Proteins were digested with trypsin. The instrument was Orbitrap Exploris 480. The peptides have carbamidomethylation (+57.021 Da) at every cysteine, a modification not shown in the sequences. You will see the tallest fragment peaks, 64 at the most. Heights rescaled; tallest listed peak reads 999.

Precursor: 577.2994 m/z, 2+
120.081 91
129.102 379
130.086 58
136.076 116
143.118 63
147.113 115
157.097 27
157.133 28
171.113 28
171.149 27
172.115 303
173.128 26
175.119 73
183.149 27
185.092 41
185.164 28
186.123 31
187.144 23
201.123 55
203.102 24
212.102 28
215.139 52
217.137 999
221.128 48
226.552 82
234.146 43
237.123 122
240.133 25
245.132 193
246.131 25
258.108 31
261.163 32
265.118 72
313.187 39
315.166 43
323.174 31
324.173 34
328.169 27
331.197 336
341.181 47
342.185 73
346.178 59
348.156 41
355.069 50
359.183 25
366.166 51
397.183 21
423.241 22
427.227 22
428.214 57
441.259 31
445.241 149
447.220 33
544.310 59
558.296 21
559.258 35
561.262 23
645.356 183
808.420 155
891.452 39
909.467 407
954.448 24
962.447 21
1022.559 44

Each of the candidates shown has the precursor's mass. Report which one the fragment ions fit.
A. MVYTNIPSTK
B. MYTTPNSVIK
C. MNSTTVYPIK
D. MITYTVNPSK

Answer: D, MITYTVNPSK. The number of matched b and y ions is 2 for A, 2 for B, 2 for C and 11 for D.

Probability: 0.99
Peaks accounted for: y1-H2O = 129.102 | y1-NH3 = 130.086 | imm Y = 136.076 | y1 = 147.113 | int. PS-CO = 157.097 | int. TV-CO = 173.128 | int. PS = 185.092 | int. IT-CO = 187.144 | int. TV = 201.123 | int. NP = 212.102 | int. IT = 215.139 | a2 = 217.137 | y2 = 234.146 | int. TY-CO = 237.123 | b2 = 245.132 | int. TY = 265.118 | y3-H2O = 313.187 | int. TVN = 315.166 | b3-H2O = 328.169 | y3 = 331.197 | b3 = 346.178 | int. TYT-H2O = 348.156 | int. TYT = 366.166 | y4-H2O = 427.227 | y4-NH3 = 428.214 | y4 = 445.241 | y5 = 544.310 | y6 = 645.356 | y7 = 808.420 | y8-H2O = 891.452 | y8 = 909.467 | y9 = 1022.559